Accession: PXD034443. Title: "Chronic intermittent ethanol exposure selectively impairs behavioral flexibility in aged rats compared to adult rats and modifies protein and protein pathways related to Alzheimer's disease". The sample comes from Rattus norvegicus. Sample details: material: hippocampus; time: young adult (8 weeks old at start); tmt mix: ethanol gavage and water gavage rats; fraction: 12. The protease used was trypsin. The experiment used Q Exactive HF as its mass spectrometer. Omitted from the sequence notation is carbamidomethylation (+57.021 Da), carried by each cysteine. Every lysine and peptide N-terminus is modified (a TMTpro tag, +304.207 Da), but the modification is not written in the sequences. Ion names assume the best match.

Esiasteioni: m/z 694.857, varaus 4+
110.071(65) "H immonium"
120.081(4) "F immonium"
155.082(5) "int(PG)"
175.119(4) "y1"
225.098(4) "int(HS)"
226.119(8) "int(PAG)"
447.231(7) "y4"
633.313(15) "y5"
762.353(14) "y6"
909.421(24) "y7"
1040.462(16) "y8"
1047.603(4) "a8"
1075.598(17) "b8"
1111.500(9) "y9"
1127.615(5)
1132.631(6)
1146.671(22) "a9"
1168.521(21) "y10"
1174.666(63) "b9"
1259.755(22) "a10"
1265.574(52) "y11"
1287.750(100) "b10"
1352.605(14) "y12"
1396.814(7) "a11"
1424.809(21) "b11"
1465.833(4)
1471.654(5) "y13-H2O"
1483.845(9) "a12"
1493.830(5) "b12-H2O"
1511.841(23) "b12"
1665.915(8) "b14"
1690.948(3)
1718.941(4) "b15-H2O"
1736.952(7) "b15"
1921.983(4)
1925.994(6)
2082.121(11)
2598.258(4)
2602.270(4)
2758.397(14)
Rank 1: NFRPAGGAVLHSPGAMFEWGSQR
Match probability: 99%
PTMs: only the fixed ones
Calculated monoisotopic mass: 2775.3988 Da
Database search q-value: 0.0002
Neutral mass: 2775.399 Da